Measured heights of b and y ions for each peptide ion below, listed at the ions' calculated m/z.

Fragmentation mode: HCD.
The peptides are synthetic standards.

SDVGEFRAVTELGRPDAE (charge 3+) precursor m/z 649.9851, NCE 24
148.060:0.050 y1
203.066:0.200 b2
219.098:0.010 y2
302.135:0.120 b3
359.156:0.040 b4
379.196:0.040 y7++
431.177:0.050 y4
431.706:0.050 b8++
443.717:0.010 y8++
481.241:0.060 b9++
488.199:0.030 b5
494.241:0.080 y9++
531.764:0.050 b10++
587.278:0.080 y5
596.286:0.100 b11++
644.300:0.470 y6
652.828:0.050 b12++
657.344:0.030 y12++
730.878:0.200 y13++
757.384:0.160 y7
759.389:0.090 b14++
795.400:0.120 y14++
823.910:1.000 y15++
862.405:0.060 b8
865.429:0.030 b16++
873.444:0.360 y16++
886.427:0.090 y8
900.947:0.070 b17++
930.958:0.030 y17++
961.474:0.080 b9
987.474:0.150 y9
1062.521:0.020 b10
1191.564:0.050 b11

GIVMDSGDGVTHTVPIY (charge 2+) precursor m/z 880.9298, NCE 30
171.113:0.310 b2
182.081:0.060 y1
270.181:0.530 b3
295.165:0.120 y2
392.218:1.000 y3
401.222:0.030 b4
491.286:0.030 y4
516.249:0.030 b5
603.281:0.010 b6
635.790:0.020 b13++
729.393:0.050 y6
733.851:0.030 b15++
830.441:0.050 y7
929.509:0.010 y8
931.419:0.020 b10
986.531:0.070 y9
1032.467:0.020 b11
1158.579:0.090 y11
1169.526:0.050 b12
1245.611:0.120 y12
1270.573:0.180 b13
1360.638:0.150 y13
1369.642:0.440 b14
1491.678:0.120 y14
1590.747:0.020 y15

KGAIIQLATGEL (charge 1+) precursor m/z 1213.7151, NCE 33
132.102:0.020 y1
186.124:0.030 b2
257.161:0.210 b3
261.145:0.020 y2
318.166:0.030 y3
370.245:1.000 b4
419.214:0.070 y4
483.329:0.890 b5
490.251:0.090 y5
603.335:0.060 y6
611.388:0.910 b6
724.472:0.990 b7
731.393:0.100 y7
795.509:0.870 b8
844.477:0.030 y8
896.556:0.470 b9
953.578:0.180 b10
1082.620:0.330 b11

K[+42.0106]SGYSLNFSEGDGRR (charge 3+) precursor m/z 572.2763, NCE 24
194.624:0.030 y3++
258.145:0.120 b2
315.166:0.030 b3
388.242:0.010 y3
478.230:0.020 b4
519.242:0.030 y9++
560.290:0.020 y5
575.784:0.030 y10++
619.300:0.180 y11++
700.831:0.110 y12++
729.342:1.000 y13++
772.858:0.690 y14++

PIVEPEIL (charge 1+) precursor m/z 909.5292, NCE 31
211.144:0.660 b2
245.186:0.190 y2
310.213:0.590 b3
439.255:0.930 b4
471.281:1.000 y4
600.324:0.130 y5
665.350:0.250 b6
778.435:0.130 b7

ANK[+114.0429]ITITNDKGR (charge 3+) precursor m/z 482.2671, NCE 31
175.119:0.040 y1
180.621:0.030 y3++
186.087:0.180 b2
232.140:0.100 y2
238.135:0.020 y4++
295.156:0.120 y5++
321.682:0.030 b5++
345.680:0.380 y6++
360.235:0.270 y3
402.222:0.290 y7++
428.225:0.300 b3
452.746:0.920 y8++
475.262:0.200 y4
509.288:1.000 y9++
541.309:0.090 b4
589.305:0.410 y5
607.330:0.050 b10++
630.357:0.520 y10++
635.841:0.050 b11++
642.357:0.130 b5
687.378:0.100 y11++
690.353:0.930 y6
755.441:0.030 b6
803.437:0.290 y7
904.485:0.480 y8
1017.569:0.090 y9

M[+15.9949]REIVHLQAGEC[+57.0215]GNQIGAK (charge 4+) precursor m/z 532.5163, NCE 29
147.113:0.120 y1
218.150:0.040 y2
275.171:0.390 y3
388.255:0.230 y4
391.703:0.130 b6++
424.208:0.090 y8++
448.245:0.090 b7++
512.274:0.360 b8++
516.314:0.140 y5
547.792:0.410 b9++
576.303:0.620 b10++
580.603:0.190 b15+++
618.298:0.030 b16+++
630.357:0.190 y6
640.824:1.000 b11++
645.339:0.110 b5
687.378:0.310 y7
720.840:0.160 b12++
749.350:0.180 b13++
782.398:0.030 b6
806.372:0.090 b14++
847.409:0.080 y8
870.401:0.130 b15++
895.482:0.080 b7

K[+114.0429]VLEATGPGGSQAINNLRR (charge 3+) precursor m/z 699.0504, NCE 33
175.119:0.060 y1
342.214:0.060 b2
455.298:0.050 b3
536.305:0.010 y9++
564.815:0.010 y10++
584.340:0.020 b4
641.852:0.090 y12++
655.377:0.040 b5
670.363:0.160 y13++
712.381:0.020 b14++
720.887:0.220 y14++
756.406:0.400 y15++
813.446:0.010 b7
820.927:0.420 y16++
877.469:1.000 y17++
927.003:0.150 y18++
967.521:0.010 b9

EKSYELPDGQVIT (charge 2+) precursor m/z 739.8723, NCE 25
120.066:0.080 y1
233.150:0.700 y2
258.145:0.050 b2
332.218:0.050 y3
345.177:0.030 b3
508.240:0.070 b4
574.267:0.490 b10++
623.801:1.000 b11++
632.325:0.010 y6
637.283:0.200 b5
680.343:0.370 b12++
729.378:0.780 y7
750.367:0.620 b6
842.462:0.150 y8
847.420:0.020 b7
962.447:0.050 b8
971.504:0.010 y9
1019.468:0.030 b9
1147.527:0.380 b10
1221.600:0.010 y11
1246.595:0.730 b11
1359.679:0.030 b12

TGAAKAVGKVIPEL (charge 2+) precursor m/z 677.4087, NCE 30
132.102:0.090 y1
159.076:0.030 b2
230.114:0.110 b3
261.145:0.030 y2
301.151:0.080 b4
358.197:1.000 y3
392.737:0.010 b9++
429.246:0.050 b5
442.272:0.030 b10++
471.281:0.060 y4
498.814:0.050 b11++
500.283:0.090 b6
527.337:0.030 y10++
547.340:0.010 b12++
562.856:0.020 y11++
598.374:0.030 y12++
599.351:0.100 b7
611.861:0.070 b13++
656.373:0.020 b8
755.466:0.030 y7
784.468:0.050 b9
854.535:0.040 y8
883.536:0.130 b10
925.572:0.080 y9
996.620:0.620 b11
1053.667:0.040 y10

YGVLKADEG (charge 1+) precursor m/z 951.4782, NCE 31
205.082:0.010 y2
221.092:0.230 b2
320.160:1.000 b3
433.245:0.200 b4
519.241:0.510 y5
561.340:0.090 b5
632.377:0.310 b6
731.393:0.040 y7
747.404:0.240 b7
788.415:0.020 y8
876.446:0.170 b8

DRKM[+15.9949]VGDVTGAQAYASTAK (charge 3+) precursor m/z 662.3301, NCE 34
147.113:0.290 y1
218.150:0.210 y2
272.135:0.160 b2
319.198:0.270 y3
320.669:0.040 y6++
323.671:0.070 b5++
352.181:0.120 b6++
400.230:0.090 b3
406.230:0.530 y4
409.695:0.800 b7++
420.217:0.050 y8++
459.229:0.170 b8++
477.267:0.610 y5
509.753:0.090 b9++
538.264:0.140 b10++
547.266:0.120 b4
573.782:0.140 b11++
637.812:0.140 b12++
640.330:0.800 y6
646.334:0.100 b5
673.330:0.110 b13++
703.356:0.170 b6
711.367:1.000 y7
818.383:0.600 b7
839.426:0.400 y8
910.463:0.280 y9
917.451:0.200 b8
967.484:0.640 y10
1018.499:0.070 b9
1068.532:0.290 y11
1075.520:0.070 b10
1146.557:0.120 b11
1167.600:0.030 y12

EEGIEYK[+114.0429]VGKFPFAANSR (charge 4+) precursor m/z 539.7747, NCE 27
175.119:0.040 y1
188.601:0.020 y3++
224.119:0.080 y4++
259.092:0.080 b2
259.638:0.050 y5++
262.151:0.100 y2
316.114:0.050 b3
376.194:0.460 y3
381.698:0.360 y7++
429.198:0.040 b4
447.231:0.760 y4
455.233:0.160 y8++
479.265:0.180 y12+++
518.268:1.000 y5
519.280:0.210 y9++
533.619:0.270 y13+++
547.791:0.410 y10++
558.241:0.050 b5
570.623:0.160 b14+++
576.634:0.050 y14+++
597.325:0.570 y11++
614.328:0.040 y15+++
633.336:0.050 y16+++
665.337:0.230 y6
697.851:0.030 b11++
718.394:0.120 y12++
721.304:0.020 b6
762.389:0.750 y7
799.926:0.070 y13++
864.447:0.120 y14++
909.458:0.170 y8

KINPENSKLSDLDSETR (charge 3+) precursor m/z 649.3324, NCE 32
175.119:0.060 y1
242.186:0.020 b2
276.167:0.140 y2
356.229:0.160 b3
492.241:0.240 y4
582.299:0.050 y10++
607.268:0.080 y5
670.364:0.040 b12++
682.836:0.100 y12++
720.352:0.190 y6
747.358:0.060 y13++
795.884:1.000 y14++
835.379:0.150 y7
852.905:0.050 y15++
922.411:0.440 y8
1035.495:0.410 y9
1163.590:0.090 y10
1250.622:0.070 y11
1364.665:0.060 y12